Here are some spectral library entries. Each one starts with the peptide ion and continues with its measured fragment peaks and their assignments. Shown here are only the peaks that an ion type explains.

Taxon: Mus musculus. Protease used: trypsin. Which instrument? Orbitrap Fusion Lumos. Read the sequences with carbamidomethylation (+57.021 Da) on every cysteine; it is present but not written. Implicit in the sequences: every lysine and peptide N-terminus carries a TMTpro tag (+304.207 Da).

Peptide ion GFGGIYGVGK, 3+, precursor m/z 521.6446
120.08  42 <imm F>
136.08  629 <imm Y>
157.10  20 <int. GV>
193.10  20 <int. YG-CO>
221.09  71 <int. YG>
305.21  97 <cleaved tag>
362.24  68 <b1>
451.32  236 <y1>
481.31  21 <a2>
508.34  999 <y2>
509.30  70 <b2>
566.33  91 <b3>
595.35  48 <a4>
607.41  93 <y3>
623.35  899 <b4>
664.43  233 <y4>
708.44  321 <a5>
736.43  761 <b5>
827.49  49 <y5>
871.50  27 <a6>
899.49  98 <b6>
956.52  195 <b7>
ID confidence: 99%

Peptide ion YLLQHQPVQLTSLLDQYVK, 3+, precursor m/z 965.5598
110.07  582 <imm H>
136.08  428 <imm Y>
305.21  219 <cleaved tag>
325.19  436 <int. QPV>
440.28  161 <a1>
451.32  715 <y1>
468.28  542 <b1>
550.39  277 <y2>
581.36  518 <b2>
694.45  596 <b3>
822.50  999 <b4>
841.51  150 <y4>
959.56  204 <b5>
1059.63  127 <a6>
1069.62  136 <y6>
1087.62  883 <b6>
ID confidence: 99%

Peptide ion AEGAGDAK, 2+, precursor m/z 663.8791
305.21  771 <cleaved tag>
348.26  401 <a1>
376.25  693 <b1>
451.32  616 <y1>
477.30  165 <a2>
505.29  460 <b2>
522.36  999 <y2>
562.32  271 <b3>
605.36  172 <a4>
633.35  344 <b4>
637.38  137 <y3>
690.37  204 <b5>
694.40  292 <y4>
765.44  123 <y5>
805.40  930 <b6>
822.46  380 <y6>
876.44  158 <b7>
951.51  135 <y7>
ID confidence: 99%

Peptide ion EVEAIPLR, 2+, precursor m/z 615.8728
112.09  67 <imm R-NH3>
157.11  52 <y1-H2O>
158.09  136 <y1-NH3>
175.12  999 <y1>
183.15  385 <int. IP-CO>
201.09  59 <int. EA>
201.12  42 <int. VE-CO>
211.14  300 <int. IP>
229.12  177 <int. VE>
271.18  261 <y2-NH3>
288.20  42 <y2>
300.16  216 <int. VEA>
305.21  148 <cleaved tag>
368.23  751 <y3-NH3>
385.26  640 <y3>
406.26  203 <a1>
434.26  338 <b1>
481.32  43 <y4-NH3>
498.34  65 <y4>
505.33  50 <a2>
533.33  230 <b2>
569.38  568 <y5>
634.37  65 <a3>
662.37  764 <b3>
698.42  89 <y6>
705.41  102 <a4>
733.40  576 <b4>
797.49  289 <y7>
846.49  107 <b5>
ID confidence: 99%

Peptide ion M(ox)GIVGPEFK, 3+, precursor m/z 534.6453
120.08  219 <imm F>
155.08  151 <int. GP>
199.11  124 <int. PE-CO>
227.10  137 <int. PE>
284.12  93 <int. GPE>
305.21  299 <cleaved tag>
445.27  138 <b2-CH4SO>
451.32  999 <y1>
452.25  139 <b1>
509.27  384 <b2>
558.36  190 <b3-CH4SO>
594.36  366 <a3>
598.39  561 <y2>
622.36  357 <b3>
657.43  102 <b4-CH4SO>
709.42  98 <y3-H2O>
714.45  83 <b5-CH4SO>
721.42  130 <b4>
727.43  170 <y3>
778.44  128 <b5>
824.48  124 <y4>
881.50  72 <y5>
ID confidence: 99%